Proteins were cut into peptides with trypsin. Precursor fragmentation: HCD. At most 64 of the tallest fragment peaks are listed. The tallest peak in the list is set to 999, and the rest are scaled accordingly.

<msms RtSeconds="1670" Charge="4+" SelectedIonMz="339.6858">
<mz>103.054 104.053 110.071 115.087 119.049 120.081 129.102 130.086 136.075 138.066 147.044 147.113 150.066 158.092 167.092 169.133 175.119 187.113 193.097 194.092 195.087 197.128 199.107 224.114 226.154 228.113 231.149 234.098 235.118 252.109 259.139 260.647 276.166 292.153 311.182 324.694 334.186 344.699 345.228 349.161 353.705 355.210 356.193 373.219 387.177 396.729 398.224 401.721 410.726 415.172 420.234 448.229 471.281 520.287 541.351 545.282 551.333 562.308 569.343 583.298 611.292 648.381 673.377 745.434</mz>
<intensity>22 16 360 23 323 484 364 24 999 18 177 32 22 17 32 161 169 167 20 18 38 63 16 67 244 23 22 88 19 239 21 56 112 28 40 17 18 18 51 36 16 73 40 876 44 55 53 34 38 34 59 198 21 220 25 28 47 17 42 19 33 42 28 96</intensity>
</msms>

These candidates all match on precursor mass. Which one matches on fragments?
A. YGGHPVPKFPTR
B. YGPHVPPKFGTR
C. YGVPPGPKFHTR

Choice A (YGGHPVPKFPTR). Ion matches (b and y): 13 for A, 3 for B and 4 for C.

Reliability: 99%
What each peak is: imm Y = 136.075, y3 = 373.219, imm F = 120.081, imm H = 110.071, internal PK = 226.154, internal GGH = 252.109, y4 = 520.287, y1 = 175.119, y3^2+ = 187.113, internal PV-CO = 169.133, y2 = 276.166, y6 = 745.434, y3-H2O = 355.210, internal PV = 197.128, y4^2+ = 260.647, y11^3+ = 398.224, a4 = 387.177, internal PVPKF = 569.343, y5 = 648.381, y3-NH3 = 356.193, internal GH = 195.087, internal GGHP = 349.161, b4 = 415.172, b6 = 611.292, internal GH-CO = 167.092, y8^2+ = 471.281, y2-NH3 = 259.139, a2 = 193.097, internal HP = 235.118, a6 = 583.298, internal HPV = 334.186, y1-NH3 = 158.092, y5^2+ = 324.694, internal PT = 199.107